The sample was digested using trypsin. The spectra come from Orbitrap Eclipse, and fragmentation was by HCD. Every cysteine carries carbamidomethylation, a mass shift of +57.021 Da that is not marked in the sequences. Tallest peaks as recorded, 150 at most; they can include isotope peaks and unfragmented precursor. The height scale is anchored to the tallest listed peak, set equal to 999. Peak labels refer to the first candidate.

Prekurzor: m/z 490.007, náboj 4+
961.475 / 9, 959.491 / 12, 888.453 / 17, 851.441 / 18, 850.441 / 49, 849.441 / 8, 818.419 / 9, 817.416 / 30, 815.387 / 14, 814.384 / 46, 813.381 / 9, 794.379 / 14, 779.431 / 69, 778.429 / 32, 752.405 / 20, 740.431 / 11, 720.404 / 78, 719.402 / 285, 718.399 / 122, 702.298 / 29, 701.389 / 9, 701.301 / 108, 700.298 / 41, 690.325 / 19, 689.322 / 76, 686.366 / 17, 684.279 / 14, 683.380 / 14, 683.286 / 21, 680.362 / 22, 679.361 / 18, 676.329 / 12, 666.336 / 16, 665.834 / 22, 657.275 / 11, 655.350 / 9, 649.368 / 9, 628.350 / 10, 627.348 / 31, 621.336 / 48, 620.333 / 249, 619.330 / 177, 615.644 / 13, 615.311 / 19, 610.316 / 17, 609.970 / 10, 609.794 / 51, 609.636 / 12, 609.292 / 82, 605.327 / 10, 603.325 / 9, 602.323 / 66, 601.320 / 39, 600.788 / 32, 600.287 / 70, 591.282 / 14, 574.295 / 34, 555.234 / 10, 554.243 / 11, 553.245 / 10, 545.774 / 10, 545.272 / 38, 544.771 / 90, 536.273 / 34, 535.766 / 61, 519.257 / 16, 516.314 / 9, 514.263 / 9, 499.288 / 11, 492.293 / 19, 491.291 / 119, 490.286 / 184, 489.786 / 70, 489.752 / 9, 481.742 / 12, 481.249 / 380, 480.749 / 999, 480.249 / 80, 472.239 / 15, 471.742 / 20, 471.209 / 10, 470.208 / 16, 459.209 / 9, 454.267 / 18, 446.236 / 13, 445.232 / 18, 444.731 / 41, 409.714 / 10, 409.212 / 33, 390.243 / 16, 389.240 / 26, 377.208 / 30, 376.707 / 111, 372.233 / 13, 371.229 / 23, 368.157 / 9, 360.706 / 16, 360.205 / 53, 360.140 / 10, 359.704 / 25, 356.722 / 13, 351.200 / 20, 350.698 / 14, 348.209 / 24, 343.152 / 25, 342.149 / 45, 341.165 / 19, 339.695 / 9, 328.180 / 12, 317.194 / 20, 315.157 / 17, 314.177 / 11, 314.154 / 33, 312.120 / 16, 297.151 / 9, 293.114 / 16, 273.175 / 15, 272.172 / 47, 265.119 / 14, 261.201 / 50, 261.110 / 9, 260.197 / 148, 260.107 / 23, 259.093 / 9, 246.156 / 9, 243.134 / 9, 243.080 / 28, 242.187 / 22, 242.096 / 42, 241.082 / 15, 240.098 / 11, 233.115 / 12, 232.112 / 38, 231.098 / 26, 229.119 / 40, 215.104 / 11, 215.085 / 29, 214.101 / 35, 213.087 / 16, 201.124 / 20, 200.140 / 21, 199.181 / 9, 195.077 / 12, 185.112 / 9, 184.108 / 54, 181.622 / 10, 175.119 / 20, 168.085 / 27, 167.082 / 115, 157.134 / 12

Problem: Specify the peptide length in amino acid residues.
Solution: It has 17 residues.

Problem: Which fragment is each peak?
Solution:
- 175.119: y1
- 246.156: y2
- 317.194: y3
- 574.295: y5
- 689.322: y6
- 817.416: y7
- 409.212: y7++
- 888.453: y8
- 444.731: y8++
- 959.491: y9
- 480.249: y9++
- 544.771: y10++
- 609.292: y11++
- 665.834: y12++
- 615.311: y16+++
- 242.187: b2
- 371.229: b3
- 499.288: b4
- 627.348: b5
- 314.177: b5++
- 740.431: b6
- 535.766: y10-H2O++
- 600.287: y11-H2O++
- 610.316: b5-NH3
- 409.714: y7++ isotope
- 445.232: y8++ isotope
- 536.273: y10-H2O++ isotope
- 545.272: y10++ isotope
- 545.774: y10++ 2nd isotope
- 600.788: y11-H2O++ isotope
- 609.794: y11++ isotope
- 615.644: y16+++ isotope
- 628.350: b5 isotope
- 666.336: y12++ isotope
- 690.325: y6 isotope
- 818.419: y7 isotope

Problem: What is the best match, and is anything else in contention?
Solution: LKEQQLEEAAKDQEAAR
Estimated confidence: secure
Likely interfering peptide: QMVETELK, charge 2, m/z 489.25; its peaks: b2 260.107, y2 260.197, y3 389.240, y4 490.286, y5 619.330, y6 718.399, y7 849.441